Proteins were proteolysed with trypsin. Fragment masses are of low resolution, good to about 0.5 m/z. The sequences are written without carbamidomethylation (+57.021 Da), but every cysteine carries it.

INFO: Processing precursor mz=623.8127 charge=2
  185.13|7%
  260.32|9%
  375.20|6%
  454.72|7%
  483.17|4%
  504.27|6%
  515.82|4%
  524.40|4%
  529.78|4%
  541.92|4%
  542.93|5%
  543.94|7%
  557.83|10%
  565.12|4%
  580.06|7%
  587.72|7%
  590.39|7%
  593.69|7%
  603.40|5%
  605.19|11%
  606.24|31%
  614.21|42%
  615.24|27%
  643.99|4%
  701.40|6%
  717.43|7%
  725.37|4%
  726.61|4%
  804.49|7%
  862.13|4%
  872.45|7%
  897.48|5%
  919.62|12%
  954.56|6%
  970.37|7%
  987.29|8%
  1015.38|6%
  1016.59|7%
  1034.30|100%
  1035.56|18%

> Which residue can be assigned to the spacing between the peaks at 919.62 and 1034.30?
Between the peaks lies a gap of 114.68, matching aspartate (D), for which the residue mass is 115.03.

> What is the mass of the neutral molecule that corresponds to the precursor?
The calculation (m/z − 1.00728) × 2 returns 1245.611 Da.

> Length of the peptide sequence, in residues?
11 residues in total.

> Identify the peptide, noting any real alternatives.
- VLDDSNVEDIK (0.99)

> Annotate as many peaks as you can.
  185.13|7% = a2
  260.32|9% = y2
  375.20|6% = y3
  454.72|7% = ?
  483.17|4% = ?
  504.27|6% = y4
  515.82|4% = ?
  524.40|4% = ?
  529.78|4% = ?
  541.92|4% = ?
  542.93|5% = ?
  543.94|7% = ?
  557.83|10% = ?
  565.12|4% = ?
  580.06|7% = ?
  587.72|7% = ?
  590.39|7% = ?
  593.69|7% = ?
  603.40|5% = y5
  605.19|11% = ?
  606.24|31% = ?
  614.21|42% = ?
  615.24|27% = ?
  643.99|4% = ?
  701.40|6% = ?
  717.43|7% = y6
  725.37|4% = b7-H2O
  726.61|4% = ?
  804.49|7% = y7
  862.13|4% = ?
  872.45|7% = b8
  897.48|5% = ?
  919.62|12% = y8
  954.56|6% = ?
  970.37|7% = b9-NH3
  987.29|8% = b9
  1015.38|6% = ?
  1016.59|7% = y9-H2O
  1034.30|100% = y9
  1035.56|18% = ?